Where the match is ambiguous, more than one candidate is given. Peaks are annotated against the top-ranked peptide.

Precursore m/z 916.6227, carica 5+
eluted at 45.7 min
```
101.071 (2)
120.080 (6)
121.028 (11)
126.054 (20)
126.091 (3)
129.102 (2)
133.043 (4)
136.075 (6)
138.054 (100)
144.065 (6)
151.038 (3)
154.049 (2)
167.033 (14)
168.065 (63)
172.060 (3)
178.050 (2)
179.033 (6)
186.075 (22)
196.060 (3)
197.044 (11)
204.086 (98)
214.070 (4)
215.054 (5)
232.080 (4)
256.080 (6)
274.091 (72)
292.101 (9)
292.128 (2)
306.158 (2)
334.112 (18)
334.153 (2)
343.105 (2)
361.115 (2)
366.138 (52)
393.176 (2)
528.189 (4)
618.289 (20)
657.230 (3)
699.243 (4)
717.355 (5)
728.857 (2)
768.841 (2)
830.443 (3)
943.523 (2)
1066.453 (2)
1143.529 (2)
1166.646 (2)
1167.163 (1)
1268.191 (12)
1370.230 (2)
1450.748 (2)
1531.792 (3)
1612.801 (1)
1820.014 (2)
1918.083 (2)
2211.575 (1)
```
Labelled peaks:
393.176 y3
618.289 y5
717.355 y6
830.443 y7
943.523 y8
129.102 a2
138.054 ox HexNAc fragment
144.065 ox HexNAc fragment
168.065 ox HexNAc-2H2O
186.075 ox HexNAc-H2O
204.086 ox HexNAc
274.091 ox NeuAc-H2O
292.101 ox NeuAc
366.138 ox HexHexNAc
528.189 ox Hex2HexNAc
657.230 ox HexHexNAcNeuAc
1166.646 Y0(2+)
1268.191 Y1(2+)
1450.748 Y3(2+)
1531.792 Y4(2+)
1612.801 Y5(2+)
101.071 imm. Q
Candidate: VGQLQLSHN(+2245.80)LSLVILVPQDMK selected as M+1 (probable)
Chemical formula: C190H317N35O91S
Theoretical neutral mass: 4577.0974 Da
Intensity explained: 76%
Protein match: Serpin family G member 1 (SERPING1, F7CZW9)
Protein's organism: Equus caballus
Precursor neutral mass: 4578.077 Da (M+1 peak)

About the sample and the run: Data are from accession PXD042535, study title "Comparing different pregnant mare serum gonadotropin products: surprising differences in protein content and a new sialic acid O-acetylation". The sample analysed here came from Equus caballus. Sample conditions: material: pregnant mare serum gonadotropin product; product: company B. The protease here was trypsin. Instrument of acquisition: Q Exactive.